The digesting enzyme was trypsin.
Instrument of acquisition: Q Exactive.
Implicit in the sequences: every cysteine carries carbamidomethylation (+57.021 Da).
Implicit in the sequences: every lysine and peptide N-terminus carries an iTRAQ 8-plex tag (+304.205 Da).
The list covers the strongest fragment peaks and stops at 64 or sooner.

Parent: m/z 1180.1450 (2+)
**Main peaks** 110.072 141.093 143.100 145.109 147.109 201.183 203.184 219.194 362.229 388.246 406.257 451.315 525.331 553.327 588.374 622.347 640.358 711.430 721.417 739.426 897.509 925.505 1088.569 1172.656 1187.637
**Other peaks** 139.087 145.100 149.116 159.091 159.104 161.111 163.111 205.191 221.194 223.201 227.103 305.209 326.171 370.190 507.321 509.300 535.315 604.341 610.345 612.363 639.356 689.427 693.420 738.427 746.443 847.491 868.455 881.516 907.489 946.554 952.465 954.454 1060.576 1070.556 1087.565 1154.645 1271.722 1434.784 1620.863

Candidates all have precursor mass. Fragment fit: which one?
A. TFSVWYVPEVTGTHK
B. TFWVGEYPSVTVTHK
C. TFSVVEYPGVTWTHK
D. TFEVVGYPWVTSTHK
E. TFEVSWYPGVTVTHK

The peptide is TFSVWYVPEVTGTHK (A). Matched b and y ions by option: 17 for A, 6 for B, 8 for C, 5 for D and 6 for E.

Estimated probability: 99%
Fragment ions: immonium H = 110.072, immonium W = 159.091, int PE = 227.103, whole tag = 305.209, int VPE = 326.171, b1 = 406.257, y1 = 451.315, a2 = 525.331, b2-H2O = 535.315, b2 = 553.327, y2 = 588.374, a3 = 612.363, b3-H2O = 622.347, b3 = 640.358, y3 = 689.427, a4 = 711.430, b4-H2O = 721.417, b4 = 739.426, y4 = 746.443, y5 = 847.491, a5 = 897.509, b5-H2O = 907.489, b5 = 925.505, y6 = 946.554, a6 = 1060.576, b6-H2O = 1070.556, b6 = 1088.569, y8-H2O = 1154.645, y8 = 1172.656, b7 = 1187.637, y9 = 1271.722, y10 = 1434.784, y11 = 1620.863